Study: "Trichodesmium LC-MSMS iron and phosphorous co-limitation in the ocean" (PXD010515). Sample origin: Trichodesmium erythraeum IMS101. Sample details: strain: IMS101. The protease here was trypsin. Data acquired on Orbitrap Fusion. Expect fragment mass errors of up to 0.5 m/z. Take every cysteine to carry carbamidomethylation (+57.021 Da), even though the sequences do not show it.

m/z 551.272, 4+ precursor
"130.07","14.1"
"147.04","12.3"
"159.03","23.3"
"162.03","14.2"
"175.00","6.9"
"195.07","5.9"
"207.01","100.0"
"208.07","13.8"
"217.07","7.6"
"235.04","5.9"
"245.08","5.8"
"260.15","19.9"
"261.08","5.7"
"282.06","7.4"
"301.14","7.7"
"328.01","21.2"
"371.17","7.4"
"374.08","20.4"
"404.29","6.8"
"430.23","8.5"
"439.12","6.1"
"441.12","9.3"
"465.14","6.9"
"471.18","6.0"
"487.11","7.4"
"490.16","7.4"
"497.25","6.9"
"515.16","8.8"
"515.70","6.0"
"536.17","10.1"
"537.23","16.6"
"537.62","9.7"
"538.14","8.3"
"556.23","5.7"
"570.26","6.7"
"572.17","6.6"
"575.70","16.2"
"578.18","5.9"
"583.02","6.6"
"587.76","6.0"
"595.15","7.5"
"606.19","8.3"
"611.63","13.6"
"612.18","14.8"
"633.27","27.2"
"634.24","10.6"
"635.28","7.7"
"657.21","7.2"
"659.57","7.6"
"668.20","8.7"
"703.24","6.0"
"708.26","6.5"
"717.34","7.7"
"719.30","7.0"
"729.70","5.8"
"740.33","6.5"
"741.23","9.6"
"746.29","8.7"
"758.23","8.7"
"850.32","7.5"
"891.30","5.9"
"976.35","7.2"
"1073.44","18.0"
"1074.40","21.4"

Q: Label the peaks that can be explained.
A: 130.07 [y1-NH3]; 147.04 [y1]; 159.03 [immonium W]; 195.07 [y3^2]; 207.01 [a2]; 217.07 [b2-H2O]; 235.04 [b2]; 260.15 [y2]; 371.17 [y3-H2O]; 536.17 [y4]; 537.23 [y9^2]; 575.70 [y14^3]; 606.19 [y10^2]; 633.27 [y5]; 634.24 [y5 M+1]; 746.29 [y6]; 891.30 [y15^2]; 976.35 [y8]; 1073.44 [y9]

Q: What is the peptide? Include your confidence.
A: SFWGHTLYHPDDLPFEIK (confident, 99%)

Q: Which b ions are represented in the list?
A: b2.

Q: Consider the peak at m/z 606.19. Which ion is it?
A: m/z 606.19, ion y10^2, the last 10 residues (HPDDLPFEIK), charge 2+.

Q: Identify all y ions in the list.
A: y1, y2, y3, y4, y5, y6, y8, y9, y10, y14 and y15.